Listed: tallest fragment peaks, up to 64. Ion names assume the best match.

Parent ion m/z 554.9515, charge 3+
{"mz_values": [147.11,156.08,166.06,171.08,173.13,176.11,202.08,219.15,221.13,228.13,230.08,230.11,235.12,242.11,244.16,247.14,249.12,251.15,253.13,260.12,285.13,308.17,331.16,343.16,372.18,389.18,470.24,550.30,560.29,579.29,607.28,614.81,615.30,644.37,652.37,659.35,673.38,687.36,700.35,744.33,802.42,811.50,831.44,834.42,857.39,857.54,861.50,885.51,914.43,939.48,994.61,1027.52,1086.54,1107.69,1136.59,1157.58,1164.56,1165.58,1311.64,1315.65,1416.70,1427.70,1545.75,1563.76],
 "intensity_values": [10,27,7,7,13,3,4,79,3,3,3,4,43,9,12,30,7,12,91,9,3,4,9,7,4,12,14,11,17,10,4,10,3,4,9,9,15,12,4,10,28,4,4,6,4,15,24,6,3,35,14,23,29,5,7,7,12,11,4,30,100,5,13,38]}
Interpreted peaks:
- y1, 156.08
- y2, 253.13
- y5, 560.29
- y6, 673.38
- y7, 802.42
- y8, 939.48
- y8^2+, 470.24
- y9, 1086.54
- y10, 1157.58
- y10^2+, 579.29
- y11^2+, 614.81
- y12, 1315.65
- y13, 1416.70
- y14, 1563.76
- b2, 247.14
- y2-H2O, 235.12
- y3-H2O, 372.18
- y14-H2O, 1545.75
- a2, 219.15
- internal FT-CO, 221.13
- internal SAA, 230.11
- internal TSA-H2O, 242.11
- internal FT, 249.12
- internal LH, 251.15
- internal TSA, 260.12
- internal FH, 285.13
- internal GLH, 308.17
- internal TSAA, 331.16
Top candidate: VFTSAAFHELGLHPH, 99%
Modifications: none
Molecular formula: C78H111N21O20
Calculated monoisotopic mass: 1661.8314 Da
Source protein: ATP-dependent DNA helicase DDX31 (DDX31, Q9H8H2)
Location: 226-240
Residues the ladder does not order: G11-H13

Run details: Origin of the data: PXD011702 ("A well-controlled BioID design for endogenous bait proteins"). Sampled organism(s): Homo sapiens. Recorded for this sample: strain: HCT116; material: cells; treatment: doxorubicin and biotin; dose: doxorubicin 1 µM; biotin 50 µM; time: 24 h; medium: McCoy's 5A with dialyzed FBS; extract: streptavidin enrichment of biotinylated proteins. The proteins were cleaved with trypsin. Measurements were performed with Q Exactive as the instrument. Processing: isotope clusters collapsed and converted to charge 1; other peaks left as measured.